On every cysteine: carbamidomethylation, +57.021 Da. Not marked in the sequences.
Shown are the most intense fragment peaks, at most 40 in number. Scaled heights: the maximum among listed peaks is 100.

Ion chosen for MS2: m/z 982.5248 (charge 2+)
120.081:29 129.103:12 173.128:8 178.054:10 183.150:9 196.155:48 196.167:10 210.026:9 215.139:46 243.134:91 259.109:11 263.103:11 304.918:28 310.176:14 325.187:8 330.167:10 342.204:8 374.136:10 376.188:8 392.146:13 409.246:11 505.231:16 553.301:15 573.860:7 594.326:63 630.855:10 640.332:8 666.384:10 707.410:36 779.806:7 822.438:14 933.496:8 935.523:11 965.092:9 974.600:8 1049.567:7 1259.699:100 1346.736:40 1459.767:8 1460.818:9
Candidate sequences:
1. LEFDLSPLNLDIGQVYK | very high
Elemental formula: C91H142N20O28
Calculated monoisotopic mass: 1963.0302 Da
Error: +2.4 ppm
Bonds covered: 11 of 16
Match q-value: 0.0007
Protein match: L-aminoadipate-semialdehyde dehydrogenase-phosphopantetheinyl transferase (AASDHPPT, Q9NRN7)
Position in protein: 198-214
Neutral mass: 1963.035 Da
Residues the ladder does not order: L1-E2, F3-D4, P7-L8, G13-Q14, Y16-K17
Peaks accounted for: imm. F 120.081, y(1)-H2O 129.103, a(2) 215.139, b(2) 243.134, int(FD) 263.103, y(2) 310.176, int(PLN) 325.187, int(LDI) 342.204, int(EFD-H2O) 374.136, int(FDL) 376.188, int(EFD) 392.146, y(3) 409.246, b(4) 505.231, int(PLNLD) 553.301, y(5) 594.326, int(PLNLDI) 666.384, y(6) 707.410, y(7) 822.438, y(8) 935.523, y(9) 1049.567, y(11) 1259.699, y(12) 1346.736

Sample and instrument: Organism(s): Homo sapiens. Proteins were proteolysed with trypsin. Recorded on Q Exactive HF.